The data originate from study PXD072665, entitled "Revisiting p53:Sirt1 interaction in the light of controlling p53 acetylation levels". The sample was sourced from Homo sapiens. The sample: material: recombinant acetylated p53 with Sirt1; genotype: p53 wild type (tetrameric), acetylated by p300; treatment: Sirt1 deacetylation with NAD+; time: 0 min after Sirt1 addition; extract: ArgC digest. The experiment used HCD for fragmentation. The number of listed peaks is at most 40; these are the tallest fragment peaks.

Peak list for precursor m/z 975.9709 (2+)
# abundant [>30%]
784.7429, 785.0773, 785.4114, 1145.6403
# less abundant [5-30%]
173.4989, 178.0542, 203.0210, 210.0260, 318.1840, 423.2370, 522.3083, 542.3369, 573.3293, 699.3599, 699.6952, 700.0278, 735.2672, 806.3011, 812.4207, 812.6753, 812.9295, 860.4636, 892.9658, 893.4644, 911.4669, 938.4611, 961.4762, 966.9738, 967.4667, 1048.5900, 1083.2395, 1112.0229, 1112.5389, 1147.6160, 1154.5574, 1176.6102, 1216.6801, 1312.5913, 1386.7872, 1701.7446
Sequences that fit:
1. C[+57.0215]SDSDGLAPPQHLIRVEG	90%
Elemental formula: C81H131N25O29S | Calculated monoisotopic mass: 1949.9265 Da | Precursor error: +0.4 ppm | Matched intensity: 32% | Backbone bonds with an ion: 6 of 17 | Source protein: Cellular tumor antigen p53 (TP53, P04637) | Location: 182-199 | Organism: Homo sapiens | Precursor neutral mass: 1949.927 Da | Cleavage: one end was not made by the enzyme
Peak labels:
  1145.6403 y10
  573.3293 y5
  1216.6801 y11
  967.4667 parent-NH3++
  806.3011 b8
  966.9738 parent-H2O++
  1048.5900 y9
  735.2672 b7
  1386.7872 y13
  938.4611 b17++